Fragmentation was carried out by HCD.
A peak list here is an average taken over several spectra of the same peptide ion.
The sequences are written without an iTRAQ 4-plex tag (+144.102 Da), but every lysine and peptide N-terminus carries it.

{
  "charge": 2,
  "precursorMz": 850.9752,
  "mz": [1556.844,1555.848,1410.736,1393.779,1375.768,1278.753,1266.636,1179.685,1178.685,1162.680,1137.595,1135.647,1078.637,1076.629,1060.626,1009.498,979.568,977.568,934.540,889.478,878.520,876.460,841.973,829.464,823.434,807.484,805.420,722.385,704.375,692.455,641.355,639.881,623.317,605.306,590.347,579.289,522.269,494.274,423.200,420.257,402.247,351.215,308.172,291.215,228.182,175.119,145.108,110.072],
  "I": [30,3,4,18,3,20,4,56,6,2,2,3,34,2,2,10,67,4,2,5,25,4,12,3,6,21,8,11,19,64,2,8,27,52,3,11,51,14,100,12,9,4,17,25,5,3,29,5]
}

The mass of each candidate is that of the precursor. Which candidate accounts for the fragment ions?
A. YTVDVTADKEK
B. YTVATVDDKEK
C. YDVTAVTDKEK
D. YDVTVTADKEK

Choice D, YDVTVTADKEK.

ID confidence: 99%
Peaks accounted for:
- y1, 291.215
- y2, 420.257
- y3, 692.455
- y4, 807.484
- y5, 878.520
- y6, 979.568
- y7, 1078.637
- y8, 1179.685
- y8²⁺, 590.347
- y9, 1278.753
- y9²⁺, 639.881
- y10, 1393.779
- b1, 308.172
- b2, 423.200
- b3, 522.269
- b4, 623.317
- b5, 722.385
- b6, 823.434
- b8, 1009.498
- b9²⁺, 641.355
- b10, 1410.736
- y2-H2O, 402.247
- y7-H2O, 1060.626
- y10-H2O, 1375.768
- b4-H2O, 605.306
- b5-H2O, 704.375
- b6-H2O, 805.420
- b7-H2O, 876.460
- a3, 494.274
- prec-H2O²⁺, 841.973
- whole tag, 145.108